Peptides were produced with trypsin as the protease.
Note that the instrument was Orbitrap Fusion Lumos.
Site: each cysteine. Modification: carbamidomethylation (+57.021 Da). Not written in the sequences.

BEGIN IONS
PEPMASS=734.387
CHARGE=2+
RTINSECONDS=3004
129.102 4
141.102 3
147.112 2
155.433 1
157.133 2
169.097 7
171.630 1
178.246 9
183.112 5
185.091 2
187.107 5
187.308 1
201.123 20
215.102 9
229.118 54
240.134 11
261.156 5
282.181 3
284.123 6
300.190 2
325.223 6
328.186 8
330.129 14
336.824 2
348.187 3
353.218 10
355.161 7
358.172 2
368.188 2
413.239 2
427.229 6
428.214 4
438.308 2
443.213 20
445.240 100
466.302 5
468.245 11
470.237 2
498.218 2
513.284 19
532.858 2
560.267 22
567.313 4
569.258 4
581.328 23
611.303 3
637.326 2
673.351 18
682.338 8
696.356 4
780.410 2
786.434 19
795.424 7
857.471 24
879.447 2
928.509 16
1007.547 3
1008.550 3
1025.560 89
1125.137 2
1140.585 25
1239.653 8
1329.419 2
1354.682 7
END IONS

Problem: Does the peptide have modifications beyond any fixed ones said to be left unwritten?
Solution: No.

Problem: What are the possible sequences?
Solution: IDVDPAALLDPSNK (confidence 99%)

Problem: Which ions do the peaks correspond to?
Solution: 147.112 [y1], 261.156 [y2], 348.187 [y3], 445.240 [y4], 560.267 [y5], 673.351 [y6], 786.434 [y7], 857.471 [y8], 928.509 [y9], 1025.560 [y10], 513.284 [y10 2+], 1140.585 [y11], 1239.653 [y12], 1354.682 [y13], 229.118 [b2], 328.186 [b3], 443.213 [b4], 611.303 [b6], 682.338 [b7], 795.424 [b8], 129.102 [y1-H2O], 427.229 [y4-H2O], 428.214 [y4-NH3], 1007.547 [y10-H2O], 201.123 [a2], 300.190 [a3], 141.102 [internal PA-CO], 169.097 [internal PA], 185.091 [internal PS], 187.107 [internal DV-CO], 215.102 [internal DV], 240.134 [internal PAA], 284.123 [internal DPA], 330.129 [internal DVD], 353.218 [internal PAAL], 355.161 [internal DPAA], 413.239 [internal ALLD], 466.302 [internal PAALL], 581.328 [internal PAALLD], 1008.550 [y10-H2O M+1]

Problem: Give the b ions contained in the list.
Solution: b2, b3, b4, b6, b7 and b8.

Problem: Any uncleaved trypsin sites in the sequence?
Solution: None present.

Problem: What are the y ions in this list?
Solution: y1, y2, y3, y4, y5, y6, y7, y8, y9, y10, y11, y12 and y13.